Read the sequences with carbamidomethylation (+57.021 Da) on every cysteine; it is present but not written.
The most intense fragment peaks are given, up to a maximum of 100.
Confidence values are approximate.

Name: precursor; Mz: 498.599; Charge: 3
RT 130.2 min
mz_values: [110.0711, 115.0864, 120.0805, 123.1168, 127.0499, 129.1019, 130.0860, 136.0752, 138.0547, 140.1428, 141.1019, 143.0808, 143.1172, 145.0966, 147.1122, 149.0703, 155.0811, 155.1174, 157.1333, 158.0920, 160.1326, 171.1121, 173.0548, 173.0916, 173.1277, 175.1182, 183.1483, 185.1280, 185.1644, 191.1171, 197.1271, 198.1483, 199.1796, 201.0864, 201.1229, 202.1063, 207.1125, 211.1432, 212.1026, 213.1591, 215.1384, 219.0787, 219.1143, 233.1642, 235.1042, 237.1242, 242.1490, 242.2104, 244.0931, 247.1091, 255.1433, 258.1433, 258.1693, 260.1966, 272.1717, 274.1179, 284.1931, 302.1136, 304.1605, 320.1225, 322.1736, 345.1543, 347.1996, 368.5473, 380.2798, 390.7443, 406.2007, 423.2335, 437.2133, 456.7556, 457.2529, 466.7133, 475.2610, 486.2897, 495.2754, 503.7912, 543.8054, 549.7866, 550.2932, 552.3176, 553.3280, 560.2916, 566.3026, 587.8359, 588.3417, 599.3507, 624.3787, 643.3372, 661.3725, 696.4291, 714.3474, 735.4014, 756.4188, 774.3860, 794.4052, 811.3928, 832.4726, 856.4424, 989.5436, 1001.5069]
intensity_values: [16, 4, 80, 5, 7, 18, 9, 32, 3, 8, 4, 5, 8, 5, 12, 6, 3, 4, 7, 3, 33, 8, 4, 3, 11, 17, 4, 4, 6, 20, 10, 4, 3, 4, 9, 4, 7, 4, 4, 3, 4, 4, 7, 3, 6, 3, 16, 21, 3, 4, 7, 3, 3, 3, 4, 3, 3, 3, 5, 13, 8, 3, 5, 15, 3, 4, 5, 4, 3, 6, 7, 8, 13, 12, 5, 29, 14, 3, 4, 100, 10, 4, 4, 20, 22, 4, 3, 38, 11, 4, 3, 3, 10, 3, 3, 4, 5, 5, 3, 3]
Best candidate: GDFAPPERAPALPR, near certain
Chemical formula: C67H104N20O19
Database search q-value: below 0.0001
Neutral mass: 1492.775 Da
Peaks accounted for:
- 120.0805: immonium F
- 158.0920: y1-NH3+
- 173.0548: b2+
- 175.1182: y1+
- 255.1433: y2-NH3+
- 272.1717: y2+
- 302.1136: b3-H2O+
- 320.1225: b3+
- 390.7443: y7++
- 495.2754: y9-NH3++
- 503.7912: y9++
- 543.8054: y10-NH3++
- 552.3176: y10++
- 587.8359: y11++
- 588.3417: y11++ M+1
- 624.3787: y6+
- 661.3725: y12++
- 989.5436: y9-NH3+

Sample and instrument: The sample material stems from Danio rerio. The sample: material: whole brain homogenate. Digest: trypsin. Instrument: Q Exactive.